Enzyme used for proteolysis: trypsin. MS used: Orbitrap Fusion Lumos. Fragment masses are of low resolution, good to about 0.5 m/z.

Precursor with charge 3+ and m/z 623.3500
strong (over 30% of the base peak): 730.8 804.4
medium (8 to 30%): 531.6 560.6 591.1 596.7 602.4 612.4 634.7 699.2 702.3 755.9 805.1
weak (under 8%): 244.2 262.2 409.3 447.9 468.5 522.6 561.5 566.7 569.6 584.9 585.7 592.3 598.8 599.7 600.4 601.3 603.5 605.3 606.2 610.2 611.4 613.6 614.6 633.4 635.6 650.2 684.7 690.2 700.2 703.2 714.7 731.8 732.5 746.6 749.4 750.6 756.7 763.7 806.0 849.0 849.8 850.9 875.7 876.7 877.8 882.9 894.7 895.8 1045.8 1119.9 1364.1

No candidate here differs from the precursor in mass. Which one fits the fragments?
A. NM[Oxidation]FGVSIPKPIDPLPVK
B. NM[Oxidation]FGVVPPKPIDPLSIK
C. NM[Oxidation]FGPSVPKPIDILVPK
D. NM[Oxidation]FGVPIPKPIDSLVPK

Choice C (NM[Oxidation]FGPSVPKPIDILVPK). b and y ions matched to peaks: 8 for A, 10 for B, 17 for C and 10 for D.

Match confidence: secure, 99%
Peak labels:
| m/z | ion |
|---|---|
| 804.4 | y15²⁺ |
| 730.8 | y14²⁺ |
| 560.6 | y10²⁺ |
| 702.3 | y13²⁺ |
| 894.7 | y8 |
| 262.2 | b2 |
| 749.4 | b7 |
| 895.8 | y8 M+1 |
| 650.2 | b6 |
| 763.7 | b14²⁺ |
| 1119.9 | y10 |
| 409.3 | b3 |
| 244.2 | y2 |
| 750.6 | b7 M+1 |